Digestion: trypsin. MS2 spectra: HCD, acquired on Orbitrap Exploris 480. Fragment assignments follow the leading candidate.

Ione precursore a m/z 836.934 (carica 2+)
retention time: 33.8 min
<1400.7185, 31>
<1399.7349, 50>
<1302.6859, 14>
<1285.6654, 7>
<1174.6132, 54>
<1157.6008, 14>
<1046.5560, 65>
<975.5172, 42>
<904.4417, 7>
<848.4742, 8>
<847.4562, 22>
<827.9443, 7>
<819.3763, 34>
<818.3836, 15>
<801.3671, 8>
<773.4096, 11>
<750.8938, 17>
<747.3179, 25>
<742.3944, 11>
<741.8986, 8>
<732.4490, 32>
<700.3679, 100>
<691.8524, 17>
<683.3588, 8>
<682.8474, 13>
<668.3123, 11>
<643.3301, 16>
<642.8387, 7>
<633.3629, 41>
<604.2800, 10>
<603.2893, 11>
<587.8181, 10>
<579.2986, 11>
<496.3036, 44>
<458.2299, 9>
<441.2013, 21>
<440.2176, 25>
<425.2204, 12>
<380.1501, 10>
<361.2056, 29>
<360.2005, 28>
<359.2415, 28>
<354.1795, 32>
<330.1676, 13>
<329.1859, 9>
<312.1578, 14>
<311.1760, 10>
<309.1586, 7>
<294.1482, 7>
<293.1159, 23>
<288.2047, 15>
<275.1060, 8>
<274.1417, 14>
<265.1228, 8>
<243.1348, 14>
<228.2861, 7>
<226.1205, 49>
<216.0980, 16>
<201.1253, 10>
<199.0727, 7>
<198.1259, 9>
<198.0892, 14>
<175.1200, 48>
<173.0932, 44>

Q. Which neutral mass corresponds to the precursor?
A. Applying (m/z − 1.00728) × 2 yields 1671.853 Da.

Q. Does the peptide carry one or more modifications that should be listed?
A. Negative.

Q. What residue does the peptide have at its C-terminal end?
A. Arginine, written R.

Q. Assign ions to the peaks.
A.
173.0932,b2
175.1200,y1
198.1259,int PQ-CO
226.1205,int PQ
274.1417,b3
288.2047,y2
354.1795,int PQQ
359.2415,y3
425.2204,int PQQA
496.3036,y4
579.2986,y10-NH3^2+
587.8181,y10^2+
633.3629,y5
642.8387,y11-H2O^2+
643.3301,y11-NH3^2+
691.8524,y12-NH3^2+
700.3679,y12^2+
750.8938,y13^2+
847.4562,y7
975.5172,y8
1046.5560,y9
1157.6008,y10-NH3
1174.6132,y10
1302.6859,y11
1399.7349,y12

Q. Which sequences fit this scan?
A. {"TATPQQAQDVHHALR": "very strong"}

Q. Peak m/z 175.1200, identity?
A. The peak at m/z 175.1200 belongs to y1, i.e. the last residue (R), charge 1+.

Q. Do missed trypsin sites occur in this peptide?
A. No site was missed.